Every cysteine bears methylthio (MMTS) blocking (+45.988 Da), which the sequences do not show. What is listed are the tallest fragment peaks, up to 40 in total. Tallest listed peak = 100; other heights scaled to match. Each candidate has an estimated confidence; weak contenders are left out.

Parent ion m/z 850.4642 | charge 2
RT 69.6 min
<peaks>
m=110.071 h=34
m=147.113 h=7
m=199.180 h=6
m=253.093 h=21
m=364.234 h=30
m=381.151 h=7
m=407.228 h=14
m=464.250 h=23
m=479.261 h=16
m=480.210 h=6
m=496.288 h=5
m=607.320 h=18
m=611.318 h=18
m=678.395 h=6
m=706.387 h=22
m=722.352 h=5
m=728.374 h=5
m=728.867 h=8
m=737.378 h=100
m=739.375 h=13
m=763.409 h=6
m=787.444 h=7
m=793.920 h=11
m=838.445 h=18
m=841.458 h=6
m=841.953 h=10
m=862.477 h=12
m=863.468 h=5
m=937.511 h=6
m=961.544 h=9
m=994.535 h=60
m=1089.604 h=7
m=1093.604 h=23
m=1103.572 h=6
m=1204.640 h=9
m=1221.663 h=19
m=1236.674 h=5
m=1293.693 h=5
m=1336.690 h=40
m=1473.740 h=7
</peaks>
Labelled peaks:
y1 +K 147.113
y3 +PY 407.228
y4 +G 464.250
y5 +F 611.318
y6 +Q 739.375
y7 +V 838.445
y8 +V 937.511
y9 +G 994.535
y10 +V 1093.604
y11 +Q 1221.663
y12 +D 1336.690
y13 +H 1473.740
y13^2+ 737.378
y14^2+ +L 793.920
b3 +LLH 364.234
b4 +D 479.261
b5 +Q 607.320
b6 +V 706.387
b7 +G 763.409
b8 +V 862.477
b9 +V 961.544
b10 +Q 1089.604
b11 +F 1236.674
b12 +G 1293.693
y6-17 722.352
y11-17 1204.640
y13-18^2+ 728.374
y13-17^2+ 728.867
a2 199.180
a6 678.395
parent-18^2+ 841.458
parent-17^2+ 841.953
internal-HD 253.093
internal-HDQ 381.151
imm. H 110.071
First choice: LLHDQVGVVQFGPYK - very strong, 99%
Elemental formula: C80H122N20O21 | Calculated monoisotopic mass: 1698.9093 Da | Precursor error: +2.6 ppm | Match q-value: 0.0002 | Species: Rattus norvegicus | Neutral mass: 1698.914 Da

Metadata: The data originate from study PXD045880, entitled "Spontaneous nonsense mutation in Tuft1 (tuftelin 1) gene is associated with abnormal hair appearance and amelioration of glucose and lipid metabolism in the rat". Sampled organism(s): Rattus norvegicus. Recorded for this sample: strain: BXH6 recombinant inbred; material: liver; genotype: Tuft1 nonsense mutant. Proteolysis: trypsin. Data were collected with HCD fragmentation on Orbitrap Exploris 480.